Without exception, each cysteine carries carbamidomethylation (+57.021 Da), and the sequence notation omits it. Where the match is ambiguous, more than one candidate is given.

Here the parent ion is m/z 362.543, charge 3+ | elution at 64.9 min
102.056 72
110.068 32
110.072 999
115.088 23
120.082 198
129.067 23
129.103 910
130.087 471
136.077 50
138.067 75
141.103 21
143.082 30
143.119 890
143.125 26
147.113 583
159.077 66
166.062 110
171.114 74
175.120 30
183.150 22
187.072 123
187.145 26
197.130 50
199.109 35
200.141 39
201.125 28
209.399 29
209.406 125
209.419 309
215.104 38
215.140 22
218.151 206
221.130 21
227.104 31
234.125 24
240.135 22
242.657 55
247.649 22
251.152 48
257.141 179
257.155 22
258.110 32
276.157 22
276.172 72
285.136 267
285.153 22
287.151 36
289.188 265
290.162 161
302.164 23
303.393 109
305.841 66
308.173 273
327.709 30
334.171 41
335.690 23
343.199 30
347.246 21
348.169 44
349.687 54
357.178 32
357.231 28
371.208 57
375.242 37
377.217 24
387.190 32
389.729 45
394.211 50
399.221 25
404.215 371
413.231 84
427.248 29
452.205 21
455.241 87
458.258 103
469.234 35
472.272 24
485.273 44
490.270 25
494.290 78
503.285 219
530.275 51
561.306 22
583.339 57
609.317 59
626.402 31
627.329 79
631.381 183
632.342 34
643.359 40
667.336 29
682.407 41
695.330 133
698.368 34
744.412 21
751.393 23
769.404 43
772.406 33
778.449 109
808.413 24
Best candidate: GLHFKVDAAK, 0.99
Modified residues: none | Formula: C50H80N14O13 | Organism: Drosophila melanogaster
Assignments: immonium H at 110.072; AA-28 internal at 115.088; immonium F at 120.082; y1-18 at 129.103; y1-17 at 130.087; AA internal at 143.082; a2 at 143.119; y1 at 147.113; DA-28 internal at 159.077; b2 at 171.114; DA internal at 187.072; y2-18 at 200.141; y2-17 at 201.125; VD internal at 215.104; y2 at 218.151; LH internal at 251.152; HF-28 internal at 257.141; DAA internal at 258.110; FK internal at 276.172; HF internal at 285.136; y3 at 289.188; b3-18 at 290.162; y8^3+ at 305.841; b3 at 308.173; KVD internal at 343.199; VDAA internal at 357.178; FKV internal at 375.242; y4-17 at 387.190; y7^2+ at 389.729; b7^2+ at 399.221; y4 at 404.215; HFK internal at 413.231; a4 at 427.248; b4 at 455.241; y8^2+ at 458.258; y5-18 at 485.273; FKVD internal at 490.270; y5 at 503.285; b5 at 583.339; y6 at 631.381; b6 at 682.407; y7 at 778.449

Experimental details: The material is from Drosophila melanogaster. The protease used was trypsin. Ion dissociation was performed by HCD.